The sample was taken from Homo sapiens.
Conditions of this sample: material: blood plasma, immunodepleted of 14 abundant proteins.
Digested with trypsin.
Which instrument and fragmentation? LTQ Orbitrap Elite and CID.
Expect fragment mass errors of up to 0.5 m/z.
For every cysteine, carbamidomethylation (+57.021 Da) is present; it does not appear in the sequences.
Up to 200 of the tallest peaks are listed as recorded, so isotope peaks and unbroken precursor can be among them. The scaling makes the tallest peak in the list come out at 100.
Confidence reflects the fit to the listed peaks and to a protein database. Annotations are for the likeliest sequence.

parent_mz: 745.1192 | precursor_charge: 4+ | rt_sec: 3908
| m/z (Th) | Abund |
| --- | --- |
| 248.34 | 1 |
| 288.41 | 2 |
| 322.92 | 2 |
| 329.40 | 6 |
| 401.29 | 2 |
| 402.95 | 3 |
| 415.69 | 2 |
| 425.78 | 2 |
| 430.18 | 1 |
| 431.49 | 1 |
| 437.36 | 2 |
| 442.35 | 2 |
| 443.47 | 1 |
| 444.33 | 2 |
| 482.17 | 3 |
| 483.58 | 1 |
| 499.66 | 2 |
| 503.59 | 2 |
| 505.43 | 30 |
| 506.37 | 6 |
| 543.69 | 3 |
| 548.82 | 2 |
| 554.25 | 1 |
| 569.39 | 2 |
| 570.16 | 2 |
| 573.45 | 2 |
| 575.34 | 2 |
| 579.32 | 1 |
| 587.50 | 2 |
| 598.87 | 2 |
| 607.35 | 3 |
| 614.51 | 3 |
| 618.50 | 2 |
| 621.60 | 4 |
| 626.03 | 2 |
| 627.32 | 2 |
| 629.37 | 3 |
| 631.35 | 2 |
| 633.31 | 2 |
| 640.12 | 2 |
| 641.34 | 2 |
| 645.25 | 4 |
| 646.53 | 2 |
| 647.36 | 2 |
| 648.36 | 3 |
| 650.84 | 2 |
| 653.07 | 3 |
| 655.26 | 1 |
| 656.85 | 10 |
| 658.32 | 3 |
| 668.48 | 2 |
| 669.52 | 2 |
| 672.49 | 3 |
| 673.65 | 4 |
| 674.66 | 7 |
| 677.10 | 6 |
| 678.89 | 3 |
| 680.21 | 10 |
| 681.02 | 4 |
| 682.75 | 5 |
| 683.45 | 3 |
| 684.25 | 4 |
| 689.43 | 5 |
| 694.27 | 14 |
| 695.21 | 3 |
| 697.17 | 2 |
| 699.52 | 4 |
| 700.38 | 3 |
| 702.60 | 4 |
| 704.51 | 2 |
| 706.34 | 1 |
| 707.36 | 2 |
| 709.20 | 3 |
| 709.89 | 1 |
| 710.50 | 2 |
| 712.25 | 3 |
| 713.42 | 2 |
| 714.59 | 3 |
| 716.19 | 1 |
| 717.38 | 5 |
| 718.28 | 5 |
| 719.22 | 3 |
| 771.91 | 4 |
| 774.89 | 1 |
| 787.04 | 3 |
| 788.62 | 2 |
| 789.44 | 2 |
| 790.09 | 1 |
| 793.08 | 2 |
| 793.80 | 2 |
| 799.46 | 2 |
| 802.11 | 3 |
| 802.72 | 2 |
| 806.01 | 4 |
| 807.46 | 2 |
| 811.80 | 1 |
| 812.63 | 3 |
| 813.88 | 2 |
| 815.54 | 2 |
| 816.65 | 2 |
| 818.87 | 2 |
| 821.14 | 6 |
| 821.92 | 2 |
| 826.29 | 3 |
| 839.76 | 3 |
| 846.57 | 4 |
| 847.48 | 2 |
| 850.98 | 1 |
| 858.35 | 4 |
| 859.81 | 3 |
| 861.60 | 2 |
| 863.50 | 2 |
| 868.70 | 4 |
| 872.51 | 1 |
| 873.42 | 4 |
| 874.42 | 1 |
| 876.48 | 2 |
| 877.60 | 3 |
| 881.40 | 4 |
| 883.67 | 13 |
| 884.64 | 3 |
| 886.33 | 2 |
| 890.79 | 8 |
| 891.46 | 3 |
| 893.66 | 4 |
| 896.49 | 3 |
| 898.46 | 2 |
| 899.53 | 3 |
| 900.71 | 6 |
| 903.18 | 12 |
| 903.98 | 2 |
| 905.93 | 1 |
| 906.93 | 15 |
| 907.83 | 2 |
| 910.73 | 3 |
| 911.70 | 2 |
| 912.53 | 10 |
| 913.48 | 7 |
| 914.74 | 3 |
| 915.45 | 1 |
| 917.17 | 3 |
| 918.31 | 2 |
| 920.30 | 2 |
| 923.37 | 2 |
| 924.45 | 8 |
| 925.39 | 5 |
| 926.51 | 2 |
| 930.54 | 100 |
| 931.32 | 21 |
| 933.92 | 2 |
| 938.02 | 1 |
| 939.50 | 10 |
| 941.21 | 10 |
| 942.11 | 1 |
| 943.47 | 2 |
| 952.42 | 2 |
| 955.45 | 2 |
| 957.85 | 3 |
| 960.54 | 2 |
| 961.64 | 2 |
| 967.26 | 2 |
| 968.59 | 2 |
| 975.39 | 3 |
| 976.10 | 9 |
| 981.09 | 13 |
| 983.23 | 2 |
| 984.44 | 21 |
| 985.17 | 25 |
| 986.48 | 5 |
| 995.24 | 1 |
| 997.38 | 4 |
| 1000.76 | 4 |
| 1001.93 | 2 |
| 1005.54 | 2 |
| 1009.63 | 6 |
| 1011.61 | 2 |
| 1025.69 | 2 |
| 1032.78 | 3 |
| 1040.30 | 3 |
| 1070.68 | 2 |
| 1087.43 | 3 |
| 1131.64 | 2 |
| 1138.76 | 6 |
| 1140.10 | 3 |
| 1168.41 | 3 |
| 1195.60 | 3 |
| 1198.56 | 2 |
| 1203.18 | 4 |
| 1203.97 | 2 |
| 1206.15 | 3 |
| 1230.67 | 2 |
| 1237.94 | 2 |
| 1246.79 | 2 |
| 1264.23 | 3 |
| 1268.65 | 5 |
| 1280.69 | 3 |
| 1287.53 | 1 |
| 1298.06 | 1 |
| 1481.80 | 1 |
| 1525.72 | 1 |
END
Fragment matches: y_3 (329.40), y_4 (442.35), y_9++ (505.43), y_5 (573.45), b_7 (658.32), b_9 (899.53), b_26+++ (903.18), y_25+++ (906.93), y_8 (912.53), y_8 isotope (913.48), y_26+++ (930.54), y_17++ (941.21), b_19-H2O++ (976.10), b_19++ (985.17), y_9 (1009.63)
Candidate sequences: {"GMADQ(-17.03)DGLKPTIDKPSEDSPPLEMLGPR": "less likely"}
Observed mass: 2976.448 Da